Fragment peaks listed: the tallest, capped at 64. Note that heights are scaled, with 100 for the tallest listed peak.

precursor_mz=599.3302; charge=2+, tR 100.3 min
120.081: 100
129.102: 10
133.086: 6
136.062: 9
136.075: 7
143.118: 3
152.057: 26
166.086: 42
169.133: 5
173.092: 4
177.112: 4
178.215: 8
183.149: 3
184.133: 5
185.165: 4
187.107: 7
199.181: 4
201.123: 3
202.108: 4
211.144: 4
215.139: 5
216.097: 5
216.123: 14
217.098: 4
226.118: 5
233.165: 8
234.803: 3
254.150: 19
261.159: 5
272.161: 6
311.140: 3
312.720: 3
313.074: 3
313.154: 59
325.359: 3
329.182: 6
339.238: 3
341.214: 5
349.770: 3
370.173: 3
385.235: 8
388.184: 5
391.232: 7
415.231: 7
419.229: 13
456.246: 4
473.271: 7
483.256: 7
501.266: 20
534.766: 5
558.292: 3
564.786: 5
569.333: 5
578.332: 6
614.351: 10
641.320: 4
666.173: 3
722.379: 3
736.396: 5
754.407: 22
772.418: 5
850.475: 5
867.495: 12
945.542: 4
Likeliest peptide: ATSQLIGTIFF
Confidence: 0.99
Mods: none | Calculated mass: 1196.6441 Da | Mass error: +1.4 ppm | Cleavages seen: 7 of 10 | Source protein: Solute carrier family 23 member 2 (SLC23A2, Q9UGH3) | Position in protein: 136-146 | Protein's organism: Homo sapiens | Precursor neutral mass: 1196.646 Da | Order taken from the database: A1-T2, S3-Q4, G7-T8
Peak identities: {"120.081": "imm F", "313.154": "y2", "166.086": "y1", "754.407": "b8-H2O", "501.266": "b5", "254.150": "internal-IGT-H2O", "419.229": "internal-GTIF", "867.495": "b9-H2O", "614.351": "b6", "233.165": "internal-IF-CO", "483.256": "b5-H2O", "473.271": "a5", "272.161": "internal-IGT", "329.182": "internal-SQL", "215.139": "internal-TI", "216.097": "internal-SQ", "772.418": "b8", "388.184": "b4", "261.159": "internal-IF", "173.092": "b2", "370.173": "b4-H2O"}

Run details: Organism(s): Homo sapiens. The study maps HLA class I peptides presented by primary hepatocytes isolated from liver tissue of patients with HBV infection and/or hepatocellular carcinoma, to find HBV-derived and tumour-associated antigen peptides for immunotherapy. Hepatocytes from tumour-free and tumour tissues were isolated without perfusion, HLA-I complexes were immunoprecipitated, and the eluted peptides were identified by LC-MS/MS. Experimental condition: extract: HLA-I bound peptides (immunoprecipitation). Digestion protocol: none (no protease). Setup: Orbitrap Fusion Lumos, HCD.